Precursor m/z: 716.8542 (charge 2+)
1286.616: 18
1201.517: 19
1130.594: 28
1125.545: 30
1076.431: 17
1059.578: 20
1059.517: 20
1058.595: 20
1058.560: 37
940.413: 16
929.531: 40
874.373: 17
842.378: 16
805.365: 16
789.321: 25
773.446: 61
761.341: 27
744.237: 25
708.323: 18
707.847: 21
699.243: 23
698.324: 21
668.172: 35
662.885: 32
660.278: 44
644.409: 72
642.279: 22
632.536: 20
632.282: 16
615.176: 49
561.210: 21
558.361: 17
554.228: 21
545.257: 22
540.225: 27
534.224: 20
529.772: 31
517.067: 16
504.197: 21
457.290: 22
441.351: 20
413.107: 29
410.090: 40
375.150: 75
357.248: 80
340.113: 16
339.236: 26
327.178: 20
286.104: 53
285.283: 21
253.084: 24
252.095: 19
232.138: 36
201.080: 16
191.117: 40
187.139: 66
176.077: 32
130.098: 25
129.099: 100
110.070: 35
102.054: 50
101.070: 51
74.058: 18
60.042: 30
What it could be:
1. SSEAEGVESSLPLK (highly likely, 90%)
Elemental formula: C60H101N15O25 | Calculated monoisotopic mass: 1431.7093 Da | Share of listed intensity explained: 35% | Bonds covered: 7 of 13 | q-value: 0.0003 | Source protein: Uncharacterized protein (L484_018552, W9R2R5) | Location: 74-87 | Precursor neutral mass: 1431.694 Da | Order not fixed by the main ion series: S1-A4, S9-L11, P12-L13
Fragment ions: imm(E) = 102.054; b(3)-H2O = 286.104; y(3)-H2O = 339.236; y(3) = 357.248; b(4) = 375.150; b(5) = 504.197; b(6) = 561.210; a(7) = 632.282; b(7)-H2O = 642.279; y(6) = 644.409; b(7) = 660.278; p-H2O^2 = 707.847; y(7) = 773.446; b(8) = 789.321; y(9) = 929.531; y(10) = 1058.560; b(13) = 1286.616

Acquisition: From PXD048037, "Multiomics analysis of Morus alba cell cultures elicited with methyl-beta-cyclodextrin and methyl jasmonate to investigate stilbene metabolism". Source organism: Morus alba. Recorded for this sample: material: suspension culture cells; extract: total protein, phenol extraction, tryptic digest. Digestion was done with trypsin. Measured on 6550 iFunnel Q-TOF LC/MS (CID).